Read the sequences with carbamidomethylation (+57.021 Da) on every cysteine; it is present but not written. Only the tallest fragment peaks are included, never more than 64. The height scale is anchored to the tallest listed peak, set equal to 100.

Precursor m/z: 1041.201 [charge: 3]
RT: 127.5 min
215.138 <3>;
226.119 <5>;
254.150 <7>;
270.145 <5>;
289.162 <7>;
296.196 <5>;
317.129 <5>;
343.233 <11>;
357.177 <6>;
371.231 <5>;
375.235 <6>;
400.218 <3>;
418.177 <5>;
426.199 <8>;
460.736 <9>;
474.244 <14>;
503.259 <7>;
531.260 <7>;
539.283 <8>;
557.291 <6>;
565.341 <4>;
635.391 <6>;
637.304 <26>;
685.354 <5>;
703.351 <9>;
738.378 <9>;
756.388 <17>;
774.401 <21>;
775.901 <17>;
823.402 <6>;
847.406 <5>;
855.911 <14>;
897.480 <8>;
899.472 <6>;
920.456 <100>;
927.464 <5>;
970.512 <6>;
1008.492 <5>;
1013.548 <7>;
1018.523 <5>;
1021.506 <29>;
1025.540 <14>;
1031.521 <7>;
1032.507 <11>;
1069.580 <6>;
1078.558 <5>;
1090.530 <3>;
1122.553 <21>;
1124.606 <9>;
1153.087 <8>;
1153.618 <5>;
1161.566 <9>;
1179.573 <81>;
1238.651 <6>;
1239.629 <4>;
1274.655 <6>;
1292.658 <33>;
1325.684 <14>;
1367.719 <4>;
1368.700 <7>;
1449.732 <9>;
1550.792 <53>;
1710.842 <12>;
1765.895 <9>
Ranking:
#1 SLSSSLQAPVVSTVGMQR[Deamidated]LGTTPSVYGGAGGR (prob. 85%)
Elemental formula: C132H221N39O46S; Calculated mass: 3120.5874 Da; Matched intensity: 58%; Bond coverage: 15 of 31; Precursor neutral mass: 3120.581 Da; Residues the ladder does not order: S1-Q7, P9-V10, S12-V14, G15-Q17, S24-V25, G27-A29, G30-R32
Interpreted peaks:
270.145  b3-H2O
289.162  y3
296.196  internal-PVV
317.129  internal-GMQ
357.177  b4-H2O
400.218  internal-SLQA
460.736  y10++
474.244  y6
557.291  b6-H2O
637.304  y7
685.354  b7-H2O
703.351  b7
756.388  b8-H2O
774.401  b8
823.402  y9
920.456  y10
970.512  b10
1021.506  y11
1069.580  b11
1122.553  y12
1161.566  y13-H2O
1179.573  y13
1274.655  y14-H2O
1292.658  y14
1449.732  y15
1765.895  y18

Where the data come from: The sample was sourced from Homo sapiens. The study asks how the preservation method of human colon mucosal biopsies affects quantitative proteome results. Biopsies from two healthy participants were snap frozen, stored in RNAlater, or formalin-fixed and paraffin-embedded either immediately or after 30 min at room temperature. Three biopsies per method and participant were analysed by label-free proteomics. Sample details: material: colon mucosal biopsy (sigmoid colon); clinical group: healthy; treatment: snap frozen; time: 0 min before stabilization; method: label-free nanoLC-MS/MS, Q Exactive Plus, positive HCD. Digested with trypsin. The fragments were produced by HCD.